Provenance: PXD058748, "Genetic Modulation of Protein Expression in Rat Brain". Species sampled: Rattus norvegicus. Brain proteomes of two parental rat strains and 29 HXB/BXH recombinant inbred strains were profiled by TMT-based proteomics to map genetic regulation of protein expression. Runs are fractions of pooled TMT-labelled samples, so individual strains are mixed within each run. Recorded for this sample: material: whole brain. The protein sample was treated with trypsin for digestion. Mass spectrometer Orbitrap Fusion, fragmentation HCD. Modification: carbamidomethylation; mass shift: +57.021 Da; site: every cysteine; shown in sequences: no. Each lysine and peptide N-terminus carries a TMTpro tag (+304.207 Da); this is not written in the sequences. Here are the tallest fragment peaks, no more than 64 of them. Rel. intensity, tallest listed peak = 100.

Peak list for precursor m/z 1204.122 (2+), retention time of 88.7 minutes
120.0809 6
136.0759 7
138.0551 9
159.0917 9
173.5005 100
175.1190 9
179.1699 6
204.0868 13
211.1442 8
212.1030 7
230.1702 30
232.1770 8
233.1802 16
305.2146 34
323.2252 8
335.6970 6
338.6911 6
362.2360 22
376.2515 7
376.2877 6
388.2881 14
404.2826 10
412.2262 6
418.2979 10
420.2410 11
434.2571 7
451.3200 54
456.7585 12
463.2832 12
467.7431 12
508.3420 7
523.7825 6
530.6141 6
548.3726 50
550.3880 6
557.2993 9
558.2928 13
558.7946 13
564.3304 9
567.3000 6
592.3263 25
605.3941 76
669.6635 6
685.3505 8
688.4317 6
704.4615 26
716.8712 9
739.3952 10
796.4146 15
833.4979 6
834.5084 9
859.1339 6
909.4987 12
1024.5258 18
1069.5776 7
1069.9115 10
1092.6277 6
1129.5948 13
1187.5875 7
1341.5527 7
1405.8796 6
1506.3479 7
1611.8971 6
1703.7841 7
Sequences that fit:
1) GTEFGIDYNSWEVGPK | firm, 99%
Theoretical neutral mass: 2406.2353 Da
Share of listed intensity explained: 45%
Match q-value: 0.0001
Protein: Protein AAR2 homolog (Aar2, A0A0G2K0P7)
Measured neutral mass: 2406.229 Da
Stretches of unproven order: N9-W11
Fragment matches: 120.08: immonium F, 136.08: immonium Y, 159.09: immonium W, 305.21: whole tag, 362.24: b1, 451.32: y1, 463.28: b2, 548.37: y2, 564.33: a3, 592.33: b3, 605.39: y3, 704.46: y4, 739.40: b4, 796.41: b5, 833.50: y5, 909.50: b6, 1024.53: b7, 1187.59: b8, 1703.78: b12